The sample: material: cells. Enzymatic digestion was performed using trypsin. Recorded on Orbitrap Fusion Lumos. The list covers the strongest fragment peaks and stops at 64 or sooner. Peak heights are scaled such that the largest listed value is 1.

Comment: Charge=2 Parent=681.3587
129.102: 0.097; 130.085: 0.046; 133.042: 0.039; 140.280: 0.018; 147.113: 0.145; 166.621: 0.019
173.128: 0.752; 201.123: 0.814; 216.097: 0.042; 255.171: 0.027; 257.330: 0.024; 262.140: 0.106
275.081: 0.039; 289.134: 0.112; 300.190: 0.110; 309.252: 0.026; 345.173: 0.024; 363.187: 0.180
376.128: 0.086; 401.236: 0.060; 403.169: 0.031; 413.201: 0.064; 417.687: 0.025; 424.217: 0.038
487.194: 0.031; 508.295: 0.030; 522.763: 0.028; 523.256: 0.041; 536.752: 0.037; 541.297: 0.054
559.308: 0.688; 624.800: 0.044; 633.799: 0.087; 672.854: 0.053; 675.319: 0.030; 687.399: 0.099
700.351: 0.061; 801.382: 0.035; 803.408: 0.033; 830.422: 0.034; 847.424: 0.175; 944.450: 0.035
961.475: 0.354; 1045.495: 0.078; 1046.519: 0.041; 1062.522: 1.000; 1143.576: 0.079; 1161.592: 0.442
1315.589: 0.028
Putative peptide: SLVTNC[+57.0215]KPVTDK (confidence 0.99)
PTMs: carbamidomethylation on C6 | Cleavages seen: 9 of 11 | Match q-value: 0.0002 | Residues whose order the peaks leave open: S1-L2, P8-V9
Annotated peaks: y1-18 = 129.102, y1-17 = 130.085, immonium C(cam) = 133.042, y1 = 147.113, a2 = 173.128, b2 = 201.123, internal-TN = 216.097, y2 = 262.140, internal-NC[+57.0215] = 275.081, internal-C[+57.0215]K = 289.134, b3 = 300.190, y3-18 = 345.173, y3 = 363.187, internal-TNC[+57.0215] = 376.128, b4 = 401.236, internal-PVTD = 413.201, y7^2 = 424.217, y9-18^2 = 522.763, y9-17^2 = 523.256, y5-18 = 541.297, y5 = 559.308, b6 = 675.319, y6 = 687.399, b7 = 803.408, y7 = 847.424, y8-17 = 944.450, y8 = 961.475, y9-17 = 1045.495, y9 = 1062.522, y10-18 = 1143.576, y10 = 1161.592